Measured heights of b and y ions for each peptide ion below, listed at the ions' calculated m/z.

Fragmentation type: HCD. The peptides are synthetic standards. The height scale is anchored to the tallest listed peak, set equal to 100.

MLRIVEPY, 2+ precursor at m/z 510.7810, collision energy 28
182.0812 9 y_1
245.1318 1 b_2
279.1339 89 y_2
371.7177 3 b_6^2+
401.2329 4 b_3
420.2440 5 b_7^2+
514.3170 3 b_4
613.3854 18 b_5
742.4280 100 b_6
776.4301 4 y_6
889.5142 2 y_7

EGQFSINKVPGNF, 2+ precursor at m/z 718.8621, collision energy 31
166.0863 5 y_1
280.1292 13 y_2
315.1299 20 b_3
337.1506 4 y_3
434.2034 100 y_4
533.2719 6 y_5
549.2303 3 b_5
661.3668 3 y_6
775.4097 7 y_7
888.4938 3 y_8
904.4523 4 b_8
975.5258 8 y_9
1003.5208 28 b_9
1122.5942 3 y_10
1157.5950 2 b_11

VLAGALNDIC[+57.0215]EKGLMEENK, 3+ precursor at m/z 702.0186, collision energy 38
147.1128 28 y_1
213.1598 100 b_2
261.1557 59 y_2
284.1969 5 b_3
341.2183 3 b_4
390.1983 19 y_3
412.2554 2 b_5
519.2409 21 y_4
619.2812 8 y_10^2+
650.2814 28 y_5
675.8232 13 y_11^2+
733.3367 8 y_12^2+
763.3655 11 y_6
790.3582 15 y_13^2+
820.3869 55 y_7
846.9002 3 y_14^2+
910.9295 8 y_16^2+
946.4481 3 y_17^2+
948.4819 27 y_8
1077.5245 13 y_9
1237.5552 32 y_10
1350.6392 11 y_11
1465.6661 9 y_12
1579.7091 3 y_13

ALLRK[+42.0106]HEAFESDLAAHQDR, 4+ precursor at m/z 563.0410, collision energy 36
175.1190 43 y_1
185.1284 20 b_2
278.1353 49 y_4^2+
290.1459 10 y_2
313.6539 24 y_5^2+
349.1725 13 y_6^2+
381.2427 35 b_6^2+
405.7145 14 y_7^2+
418.2045 55 y_3
445.7640 68 b_7^2+
454.3136 4 b_4
481.2825 65 b_8^2+
506.7440 12 y_9^2+
554.8167 23 b_9^2+
555.2634 70 y_4
571.2653 5 y_10^2+
619.3380 28 b_10^2+
624.4191 11 b_5
626.3005 67 y_5
644.7994 3 y_11^2+
662.8541 13 b_11^2+
680.3180 9 y_12^2+
697.3376 63 y_6
720.3675 100 b_12^2+
761.4781 28 b_6
776.9095 11 b_13^2+
810.4217 21 y_7
890.5207 6 b_7
925.4486 13 y_8
961.5578 5 b_8
1012.4807 26 y_9
1141.5232 12 y_10

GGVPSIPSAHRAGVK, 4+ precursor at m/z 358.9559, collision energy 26
115.0502 2 b_2
147.1128 13 y_1
214.1186 7 b_3
246.1812 1 y_2
308.1788 18 y_9^3+
334.2036 3 y_6^2+
369.7221 6 y_7^2+
374.2398 1 y_4
398.2034 5 b_5
407.2350 35 y_12^3+
413.2381 18 y_8^2+
461.7645 100 y_9^2+
518.3065 8 y_10^2+
530.3409 3 y_5
561.8226 12 y_11^2+
610.3489 2 y_12^2+
667.3998 4 y_6
738.4370 3 y_7
825.4689 6 y_8
922.5217 6 y_9

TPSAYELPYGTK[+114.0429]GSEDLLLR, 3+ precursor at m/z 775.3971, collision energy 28
175.1190 8 y_1
199.1077 19 b_2
286.1397 6 b_3
288.2030 7 y_2
357.1768 11 b_4
401.2871 6 y_3
514.3712 11 y_4
520.2402 8 b_5
572.8196 26 y_9^2+
623.3435 15 y_10^2+
629.3981 8 y_5
649.2828 17 b_6
651.8542 19 y_11^2+
711.8486 2 b_12^2+
733.3859 6 y_12^2+
758.4407 9 y_6
762.3668 34 b_7
781.9123 100 y_13^2+
838.4543 24 y_14^2+
845.4727 16 y_7
859.4196 2 b_8
902.4942 78 y_8
905.9102 1 b_16^2+
984.5073 13 y_16^2+
1020.0258 6 y_17^2+
1022.4829 5 b_9
1063.5419 11 y_18^2+
1079.5044 4 b_10
1112.0682 1 y_19^2+
1144.6321 10 y_9
1180.5521 4 b_11
1245.6797 4 y_10
1302.7012 10 y_11
1465.7645 3 y_12
1562.8173 11 y_13

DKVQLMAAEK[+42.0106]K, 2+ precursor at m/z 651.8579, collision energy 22
147.1128 9 y_1
244.1292 58 b_2
317.2183 45 y_2
343.1976 40 b_3
446.2609 9 y_3
471.2562 18 b_4
517.2980 30 y_4
584.3402 35 b_5
588.3351 50 y_5
594.3445 44 y_10^2+
715.3807 27 b_6
719.3756 70 y_6
786.4178 22 b_7
832.4597 44 y_7
857.4550 11 b_8
960.5182 100 y_8
986.4976 23 b_9
1059.5867 85 y_9
1156.6030 24 b_10

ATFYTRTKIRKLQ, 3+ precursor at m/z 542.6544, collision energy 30
147.0764 8 y_1
173.0921 13 b_2
320.1605 1 b_3
521.8458 1 y_8^2+
572.3697 11 y_9^2+
653.9013 40 y_10^2+
657.4406 2 y_5
683.9013 2 b_11^2+
727.4355 100 y_11^2+
740.4434 4 b_12^2+
777.9594 25 y_12^2+

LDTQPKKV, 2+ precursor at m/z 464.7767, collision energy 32
118.0863 8 y_1
229.1183 45 b_2
246.1812 48 y_2
330.1660 8 b_3
350.7213 18 y_6^2+
374.2762 10 y_3
408.2347 17 y_7^2+
471.3289 100 y_4
599.3875 5 y_5
700.4352 38 y_6
811.4672 5 b_7
815.4622 49 y_7

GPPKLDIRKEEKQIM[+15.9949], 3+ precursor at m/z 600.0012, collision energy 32
155.0815 30 b_2
166.0532 13 y_1
252.1343 4 b_3
279.1373 8 y_2
407.1959 3 y_3
595.8317 52 y_9^2+
608.3402 31 b_6
653.3452 4 y_10^2+
709.8872 13 y_11^2+
760.4332 7 b_13^2+
773.9347 13 y_12^2+
816.9752 6 b_14^2+
822.4611 100 y_13^2+